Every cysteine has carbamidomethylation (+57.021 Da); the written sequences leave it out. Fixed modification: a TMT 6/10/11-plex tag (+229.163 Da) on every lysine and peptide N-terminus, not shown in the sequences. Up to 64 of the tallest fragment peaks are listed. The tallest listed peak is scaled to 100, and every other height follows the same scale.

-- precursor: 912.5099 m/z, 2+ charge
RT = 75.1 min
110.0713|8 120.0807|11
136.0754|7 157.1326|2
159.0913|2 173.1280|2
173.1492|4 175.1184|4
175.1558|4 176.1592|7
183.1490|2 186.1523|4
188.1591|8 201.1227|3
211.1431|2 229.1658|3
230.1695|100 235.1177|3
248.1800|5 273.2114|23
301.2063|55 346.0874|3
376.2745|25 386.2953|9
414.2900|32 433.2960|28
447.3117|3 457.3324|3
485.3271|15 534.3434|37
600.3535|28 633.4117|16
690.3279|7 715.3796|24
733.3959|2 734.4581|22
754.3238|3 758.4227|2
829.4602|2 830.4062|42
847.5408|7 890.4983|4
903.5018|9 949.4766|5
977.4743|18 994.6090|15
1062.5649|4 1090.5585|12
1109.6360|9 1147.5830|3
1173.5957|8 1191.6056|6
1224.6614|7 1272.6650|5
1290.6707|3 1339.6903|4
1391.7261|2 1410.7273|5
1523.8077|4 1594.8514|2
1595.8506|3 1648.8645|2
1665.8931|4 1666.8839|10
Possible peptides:
  ALADDDFLTVTGK [firm]
Modifications: only the fixed ones; Chemical formula: C76[13C]8H136N16[15N]2O26; Matched intensity: 84%; Backbone bonds with an ion: 12 of 12; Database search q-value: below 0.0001; Protein's organism: Mus musculus; Residues whose order the peaks leave open: none
Annotation:
230.1695	cleaved tag
301.2063	b1
830.4062	b6
534.3434	y3
414.2900	b2
600.3535	b4
433.2960	y2
376.2745	y1
715.3796	b5
273.2114	a1
734.4581	y5
977.4743	b7
633.4117	y4
485.3271	b3
994.6090	y7
1090.5585	b8
120.0807	immonium F
1109.6360	y8
386.2953	a2
903.5018	parent-H2O^2
1173.5957	b9-H2O
847.5408	y6
1224.6614	y9
1191.6056	b9
1272.6650	b10-H2O
1410.7273	y11
949.4766	a7
1339.6903	y10
1062.5649	a8
1523.8077	y12
201.1227	int TV
457.3324	a3
1290.6707	b10
346.0874	int DDD
1391.7261	b11
173.1280	int TV-CO

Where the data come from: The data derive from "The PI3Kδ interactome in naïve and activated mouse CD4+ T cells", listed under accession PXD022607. This one is from Mus musculus. Recorded for this sample: material: CD4+ T cell blasts; extract: streptavidin affinity purification; mixed: p110δ-AviTag vs control pull-down, unstimulated vs TCR-stimulated. The enzyme used for digestion was trypsin. Fragmentation was carried out by HCD, with Q Exactive Plus as the instrument.